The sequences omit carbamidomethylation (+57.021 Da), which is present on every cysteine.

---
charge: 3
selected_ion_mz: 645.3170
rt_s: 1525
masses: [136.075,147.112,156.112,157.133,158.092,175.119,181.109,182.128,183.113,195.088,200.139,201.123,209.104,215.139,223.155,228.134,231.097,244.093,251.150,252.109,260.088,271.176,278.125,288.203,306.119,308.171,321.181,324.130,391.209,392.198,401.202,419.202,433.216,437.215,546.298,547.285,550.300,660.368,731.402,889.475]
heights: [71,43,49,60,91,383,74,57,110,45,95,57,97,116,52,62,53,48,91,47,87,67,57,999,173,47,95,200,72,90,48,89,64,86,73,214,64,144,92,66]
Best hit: EGHLLHNEDGTAISGDIR - 0.99
PTMs: none
Chemical formula: C80H128N26O30
Calculated mass: 1932.9290 Da
Error: +0.1 ppm
Bonds covered: 10 of 17
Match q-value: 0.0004
Order taken from the database: E1-H3, H6-N7, E8-D9, G10-T11, S14-D16
Interpreted peaks:
| m/z | ion |
|---|---|
| 175.12 | y1+ +R |
| 288.20 | y2+ +I |
| 547.29 | y5+ +SGD |
| 660.37 | y6+ +I |
| 731.40 | y7+ +A |
| 889.48 | y9+ +GT |
| 324.13 | b3+ +EGH |
| 437.22 | b4+ +L |
| 550.30 | b5+ +L |
| 401.20 | b7++ +HN |
| 158.09 | y1-NH3+ |
| 271.18 | y2-NH3+ |
| 306.12 | b3-H2O+ |
| 419.20 | b4-H2O+ |
| 392.20 | b7-H2O++ |
| 183.11 | internal IS-H2O |
| 195.09 | internal GH |
| 201.12 | internal IS |
| 223.16 | internal HL-CO |
| 244.09 | internal NE |
| 251.15 | internal HL |
| 252.11 | internal HN |
| 260.09 | internal SGD |
| 308.17 | internal GHL |

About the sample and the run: Proteins were proteolysed with trypsin. MS2 fragmentation method: HCD.